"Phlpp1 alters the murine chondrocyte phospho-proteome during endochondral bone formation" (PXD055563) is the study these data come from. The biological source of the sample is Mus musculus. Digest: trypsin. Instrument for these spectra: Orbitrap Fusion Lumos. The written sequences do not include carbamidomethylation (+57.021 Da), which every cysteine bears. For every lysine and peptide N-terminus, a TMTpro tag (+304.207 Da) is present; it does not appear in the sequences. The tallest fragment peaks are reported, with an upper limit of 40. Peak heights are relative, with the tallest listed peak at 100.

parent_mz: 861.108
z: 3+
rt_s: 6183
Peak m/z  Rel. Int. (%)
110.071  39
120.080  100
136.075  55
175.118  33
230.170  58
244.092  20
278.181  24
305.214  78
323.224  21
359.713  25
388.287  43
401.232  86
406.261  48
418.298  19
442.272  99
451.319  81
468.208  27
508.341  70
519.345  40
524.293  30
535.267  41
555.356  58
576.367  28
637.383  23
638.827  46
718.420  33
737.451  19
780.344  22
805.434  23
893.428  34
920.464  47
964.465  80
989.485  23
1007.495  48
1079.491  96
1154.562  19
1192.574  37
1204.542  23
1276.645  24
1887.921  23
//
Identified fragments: imm. H = 110.07 | imm. F = 120.08 | imm. Y = 136.08 | y1 = 175.12 | b2^2 = 278.18 | whole tag = 305.21 | b3^2 = 359.71 | b4-H2O^2 = 401.23 | b1 = 442.27 | b6^2 = 524.29 | b2 = 555.36 | b9^2 = 638.83 | b3 = 718.42 | y6 = 780.34 | y7 = 893.43 | y8 = 964.47 | y9 = 1079.49 | y10 = 1192.57 | b9 = 1276.65
Peptide: HLYTLDGGDIIN[+0.9840]ALCFSPNR - 0.99
Modifications: deamidation on N12
Chemical formula: C108[13C]7H178N28[15N]2O35S
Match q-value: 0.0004
Source protein: Small ribosomal subunit protein RACK1 (Rack1, P68040)
Position in protein: 226-245
Neutral mass: 2580.302 Da